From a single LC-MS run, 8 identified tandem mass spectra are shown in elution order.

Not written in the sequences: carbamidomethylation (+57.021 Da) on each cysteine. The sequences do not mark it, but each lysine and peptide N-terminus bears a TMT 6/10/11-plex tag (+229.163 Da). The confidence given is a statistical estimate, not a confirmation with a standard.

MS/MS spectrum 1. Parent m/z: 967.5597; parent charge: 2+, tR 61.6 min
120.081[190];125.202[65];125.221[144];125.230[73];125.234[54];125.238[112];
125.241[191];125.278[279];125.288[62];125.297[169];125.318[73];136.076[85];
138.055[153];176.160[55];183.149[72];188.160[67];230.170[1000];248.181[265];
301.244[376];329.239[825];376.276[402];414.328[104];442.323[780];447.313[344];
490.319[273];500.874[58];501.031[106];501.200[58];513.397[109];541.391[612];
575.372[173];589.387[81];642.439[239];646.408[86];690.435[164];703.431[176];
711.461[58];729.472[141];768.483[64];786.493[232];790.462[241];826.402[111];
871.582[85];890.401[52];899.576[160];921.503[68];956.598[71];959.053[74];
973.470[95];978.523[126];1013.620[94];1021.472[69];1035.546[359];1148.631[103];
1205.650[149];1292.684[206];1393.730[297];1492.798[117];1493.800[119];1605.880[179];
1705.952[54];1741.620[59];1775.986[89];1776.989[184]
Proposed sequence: VLVTSGLGGMSGAQAK, confident
Peak labels:
y(1) 376.276
y(2) 447.313
y(3) 575.372
y(4) 646.408
y(5) 703.431
y(6) 790.462
y(7) 921.503
y(8) 978.523
y(9) 1035.546
y(10) 1148.631
y(11) 1205.650
y(12) 1292.684
y(13) 1393.730
y(14) 1492.798
y(15) 1605.880
b(1) 329.239
b(2) 442.323
b(3) 541.391
b(4) 642.439
b(5) 729.472
b(6) 786.493
b(7) 899.576
b(8) 956.598
b(9) 1013.620
b(5)-H2O 711.461
b(6)-H2O 768.483
a(1) 301.244
a(2) 414.328
a(3) 513.397
a(7) 871.582
p-NH3(2+) 959.053
tag ion 230.170
y(14)+i 1493.800

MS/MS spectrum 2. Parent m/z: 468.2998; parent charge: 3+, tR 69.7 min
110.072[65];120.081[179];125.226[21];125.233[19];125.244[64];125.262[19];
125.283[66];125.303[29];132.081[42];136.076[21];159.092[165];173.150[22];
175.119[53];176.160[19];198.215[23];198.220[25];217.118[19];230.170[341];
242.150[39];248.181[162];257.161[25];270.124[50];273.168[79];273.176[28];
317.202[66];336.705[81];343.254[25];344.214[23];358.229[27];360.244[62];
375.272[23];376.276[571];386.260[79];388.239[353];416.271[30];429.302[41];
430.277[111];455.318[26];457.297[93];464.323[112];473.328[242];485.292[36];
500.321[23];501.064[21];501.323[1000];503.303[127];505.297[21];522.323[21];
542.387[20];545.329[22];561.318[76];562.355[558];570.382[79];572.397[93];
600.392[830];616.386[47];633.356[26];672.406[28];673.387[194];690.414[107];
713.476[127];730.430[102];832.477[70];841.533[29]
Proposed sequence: SALVLQWK, confident
Peak labels:
y(1) 376.276
y(2) 562.355
y(3) 690.414
b(1) 317.202
b(2) 388.239
b(3) 501.323
b(4) 600.392
b(5) 713.476
b(6) 841.533
y(2)-NH3 545.329
y(2)-NH3(2+) 273.168
y(3)-H2O 672.406
y(3)-NH3 673.387
a(2) 360.244
a(3) 473.328
a(4) 572.397
internal LQ 242.150
imm(W) 159.092
tag ion 230.170

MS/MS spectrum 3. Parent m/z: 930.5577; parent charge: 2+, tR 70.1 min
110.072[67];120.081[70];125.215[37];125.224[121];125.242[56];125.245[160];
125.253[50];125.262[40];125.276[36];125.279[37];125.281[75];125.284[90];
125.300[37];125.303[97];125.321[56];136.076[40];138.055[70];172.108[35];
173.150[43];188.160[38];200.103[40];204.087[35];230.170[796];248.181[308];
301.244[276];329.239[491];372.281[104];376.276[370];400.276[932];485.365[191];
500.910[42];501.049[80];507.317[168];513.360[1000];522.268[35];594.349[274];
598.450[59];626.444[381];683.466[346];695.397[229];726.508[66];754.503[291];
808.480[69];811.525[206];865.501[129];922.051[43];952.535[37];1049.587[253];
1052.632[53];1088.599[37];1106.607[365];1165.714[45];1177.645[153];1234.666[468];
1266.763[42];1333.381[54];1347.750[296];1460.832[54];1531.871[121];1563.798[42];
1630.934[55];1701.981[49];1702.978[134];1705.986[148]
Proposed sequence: VAIIGAGPSGLTSMK, confident
Peak labels:
y(1) 376.276
y(2) 507.317
y(3) 594.349
y(4) 695.397
y(5) 808.480
y(6) 865.501
y(7) 952.535
y(8) 1049.587
y(9) 1106.607
y(10) 1177.645
y(11) 1234.666
y(12) 1347.750
y(13) 1460.832
y(14) 1531.871
b(1) 329.239
b(2) 400.276
b(3) 513.360
b(4) 626.444
b(5) 683.466
b(6) 754.503
b(7) 811.525
b(10) 1052.632
b(11) 1165.714
b(12) 1266.763
y(9)-H2O 1088.599
a(1) 301.244
a(2) 372.281
a(3) 485.365
a(4) 598.450
a(6) 726.508
tag ion 230.170

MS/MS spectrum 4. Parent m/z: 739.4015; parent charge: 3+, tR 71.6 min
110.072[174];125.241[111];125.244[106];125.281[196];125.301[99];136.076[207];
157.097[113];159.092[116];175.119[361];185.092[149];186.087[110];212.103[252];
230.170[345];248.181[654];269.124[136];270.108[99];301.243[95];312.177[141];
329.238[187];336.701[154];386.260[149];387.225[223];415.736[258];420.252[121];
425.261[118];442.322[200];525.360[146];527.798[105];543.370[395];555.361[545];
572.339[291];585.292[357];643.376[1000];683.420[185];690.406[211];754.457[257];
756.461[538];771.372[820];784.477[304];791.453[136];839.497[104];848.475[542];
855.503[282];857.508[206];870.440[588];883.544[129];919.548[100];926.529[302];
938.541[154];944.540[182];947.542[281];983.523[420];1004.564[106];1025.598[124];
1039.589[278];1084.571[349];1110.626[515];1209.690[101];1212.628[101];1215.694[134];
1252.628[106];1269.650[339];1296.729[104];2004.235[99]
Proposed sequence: VLTM(ox)TGVGQTLVWCLHR, confident
Peak labels:
y(1) 175.119
y(2) 312.177
y(3) 425.261
y(4) 585.292
y(5) 771.372
y(6) 870.440
y(7) 983.523
y(8) 1084.571
y(9) 1212.628
y(10) 1269.650
b(1) 329.238
b(2) 442.322
b(3) 543.370
b(4) 690.406
b(5) 791.453
b(6) 848.475
b(7) 947.542
b(8) 1004.564
y(10)-NH3 1252.628
b(3)-H2O 525.360
b(6)-CH4SO 784.477
b(7)-CH4SO 883.544
a(1) 301.243
a(7) 919.548
imm(H) 110.072
imm(W) 159.092
tag ion 230.170

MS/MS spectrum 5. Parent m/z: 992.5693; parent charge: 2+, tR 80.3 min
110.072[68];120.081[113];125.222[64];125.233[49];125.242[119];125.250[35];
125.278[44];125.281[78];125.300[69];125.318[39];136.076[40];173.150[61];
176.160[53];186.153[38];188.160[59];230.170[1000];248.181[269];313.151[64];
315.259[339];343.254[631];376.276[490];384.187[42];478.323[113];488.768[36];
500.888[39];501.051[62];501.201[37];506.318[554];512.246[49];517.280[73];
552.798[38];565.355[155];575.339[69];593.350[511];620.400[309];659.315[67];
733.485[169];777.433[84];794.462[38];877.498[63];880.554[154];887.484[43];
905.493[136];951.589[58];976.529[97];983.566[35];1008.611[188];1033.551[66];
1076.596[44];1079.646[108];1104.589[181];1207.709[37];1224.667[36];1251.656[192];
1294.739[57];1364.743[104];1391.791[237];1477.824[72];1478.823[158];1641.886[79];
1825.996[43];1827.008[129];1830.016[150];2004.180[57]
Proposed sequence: LYSPSQAGAFILMK, confident
Peak labels:
y(1) 376.276
y(3) 620.400
y(4) 733.485
y(5) 880.554
y(6) 951.589
y(7) 1008.611
y(8) 1079.646
y(9) 1207.709
y(10) 1294.739
y(11) 1391.791
y(12) 1478.823
y(13) 1641.886
b(1) 343.254
b(2) 506.318
b(3) 593.350
b(5) 777.433
b(6) 905.493
b(7) 976.529
b(8) 1033.551
b(9) 1104.589
b(10) 1251.656
b(11) 1364.743
b(12) 1477.824
b(3)-H2O 575.339
b(6)-H2O 887.484
a(1) 315.259
a(2) 478.323
a(3) 565.355
a(6) 877.498
a(9) 1076.596
p-H2O(2+) 983.566
internal PSQ 313.151
internal PSQA 384.187
internal PSQAGA 512.246
imm(F) 120.081
imm(Y) 136.076
tag ion 230.170

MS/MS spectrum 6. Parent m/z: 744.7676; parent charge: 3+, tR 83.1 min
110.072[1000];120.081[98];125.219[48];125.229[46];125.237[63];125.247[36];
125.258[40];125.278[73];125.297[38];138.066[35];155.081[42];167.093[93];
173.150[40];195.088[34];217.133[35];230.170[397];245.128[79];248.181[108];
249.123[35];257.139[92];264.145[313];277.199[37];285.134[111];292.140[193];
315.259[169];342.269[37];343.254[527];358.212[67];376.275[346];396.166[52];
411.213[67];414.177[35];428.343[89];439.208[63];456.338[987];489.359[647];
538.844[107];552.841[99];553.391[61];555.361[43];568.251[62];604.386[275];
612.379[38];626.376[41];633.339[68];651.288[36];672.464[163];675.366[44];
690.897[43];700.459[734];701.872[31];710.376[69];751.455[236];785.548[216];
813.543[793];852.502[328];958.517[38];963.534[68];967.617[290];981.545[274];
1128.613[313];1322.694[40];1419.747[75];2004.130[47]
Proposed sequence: IIPFLPGHFETFDLK, confident
Peak labels:
y(1) 376.275
y(2) 489.359
y(3) 604.386
y(4) 751.455
y(5) 852.502
y(6) 981.545
y(7) 1128.613
y(8)(2+) 633.339
y(9) 1322.694
y(10) 1419.747
y(10)(2+) 710.376
b(1) 343.254
b(2) 456.338
b(3) 553.391
b(4) 700.459
b(5) 813.543
b(7) 967.617
b(8)(2+) 552.841
b(9)(2+) 626.376
b(10)(2+) 690.897
y(6)-H2O 963.534
a(1) 315.259
a(2) 428.343
a(4) 672.464
a(5) 785.548
internal PG 155.081
internal GH-CO 167.093
internal GH 195.088
internal PF-CO 217.133
internal PF 245.128
internal TF 249.123
internal HF-CO 257.139
internal HF 285.134
internal PGH 292.140
internal IPF 358.212
internal HFE-H2O 396.166
internal HFE 414.177
internal PGHF 439.208
internal PGHFE 568.251
imm(H) 110.072
imm(F) 120.081
tag ion 230.170

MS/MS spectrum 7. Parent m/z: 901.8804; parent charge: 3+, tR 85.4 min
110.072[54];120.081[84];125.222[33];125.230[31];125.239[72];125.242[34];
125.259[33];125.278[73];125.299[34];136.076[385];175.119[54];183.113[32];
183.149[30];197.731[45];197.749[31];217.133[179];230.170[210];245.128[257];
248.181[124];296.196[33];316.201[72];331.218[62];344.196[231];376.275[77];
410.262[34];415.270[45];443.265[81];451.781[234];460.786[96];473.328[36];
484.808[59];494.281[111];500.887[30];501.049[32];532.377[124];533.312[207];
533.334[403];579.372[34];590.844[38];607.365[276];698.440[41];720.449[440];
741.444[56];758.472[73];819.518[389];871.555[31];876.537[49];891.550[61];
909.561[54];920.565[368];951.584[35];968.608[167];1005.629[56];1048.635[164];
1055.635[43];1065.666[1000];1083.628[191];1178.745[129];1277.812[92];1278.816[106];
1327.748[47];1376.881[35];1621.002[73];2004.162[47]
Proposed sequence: TYLLVTYPFVVIPPLPEKR, confident
Peak labels:
y(1) 175.119
y(2) 532.377
y(4) 758.472
y(5) 871.555
y(6) 968.608
y(6)(2+) 484.808
y(7) 1065.666
y(7)(2+) 533.334
y(8) 1178.745
y(9) 1277.812
y(10) 1376.881
y(12) 1621.002
b(1) 331.218
b(2) 494.281
b(3) 607.365
b(4) 720.449
b(5) 819.518
b(6) 920.565
b(7) 1083.628
b(9) 1327.748
y(4)-NH3 741.444
y(6)-NH3 951.584
y(7)-NH3 1048.635
a(3) 579.372
a(7) 1055.635
internal PF-CO 217.133
internal PF 245.128
internal PFV 344.196
internal PFVV 443.265
internal PPLPEK 891.550
imm(F) 120.081
imm(Y) 136.076
tag ion 230.170
y(9)+i 1278.816

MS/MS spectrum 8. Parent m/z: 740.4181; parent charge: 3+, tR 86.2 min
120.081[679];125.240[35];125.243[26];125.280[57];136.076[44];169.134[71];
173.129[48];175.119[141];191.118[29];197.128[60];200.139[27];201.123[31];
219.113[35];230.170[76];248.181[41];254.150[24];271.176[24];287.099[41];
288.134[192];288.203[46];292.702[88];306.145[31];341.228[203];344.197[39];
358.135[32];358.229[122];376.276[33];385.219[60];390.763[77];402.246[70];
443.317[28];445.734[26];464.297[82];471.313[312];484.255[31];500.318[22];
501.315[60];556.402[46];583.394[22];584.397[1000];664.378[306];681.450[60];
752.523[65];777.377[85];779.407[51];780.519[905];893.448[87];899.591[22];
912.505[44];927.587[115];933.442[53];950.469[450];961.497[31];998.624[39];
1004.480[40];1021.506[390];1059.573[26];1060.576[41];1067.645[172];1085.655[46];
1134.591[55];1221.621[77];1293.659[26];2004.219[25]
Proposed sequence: QLLPVFASLAGNDYVNLR, confident
Peak labels:
y(1) 175.119
y(2) 288.203
y(3) 402.246
y(4) 501.315
y(5) 664.378
y(6) 779.407
y(7) 893.448
y(8) 950.469
y(9) 1021.506
y(10) 1134.591
y(11) 1221.621
b(1) 358.229
b(2) 471.313
b(3) 584.397
b(4) 681.450
b(5) 780.519
b(6) 927.587
b(7) 998.624
b(8) 1085.655
y(2)-NH3 271.176
y(3)-NH3 385.219
y(8)-NH3 933.442
y(9)-NH3 1004.480
b(8)-H2O 1067.645
a(2) 443.317
a(3) 556.402
a(5) 752.523
a(6) 899.591
internal PV-CO 169.134
internal SL-CO 173.129
internal FA-CO 191.118
internal PV 197.128
internal SL 201.123
internal FA 219.113
internal GND 287.099
internal FAS-H2O 288.134
internal FAS 306.145
internal PVF 344.197
internal AGND 358.135
imm(F) 120.081
imm(Y) 136.076
tag ion 230.170

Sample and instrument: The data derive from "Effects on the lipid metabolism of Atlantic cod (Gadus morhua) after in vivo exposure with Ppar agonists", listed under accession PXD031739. Sample organism: Gadus morhua. Juvenile male Atlantic cod were injected with the Ppar agonists WY-14,643 or GW501516 at low and high dose, or with solvent control. Liver proteomics with TMT 10-plex labelling was used to study effects on lipid metabolism. Recorded for this sample: material: liver. Proteins were proteolysed with trypsin. Instrument: Q Exactive (fragmentation by HCD).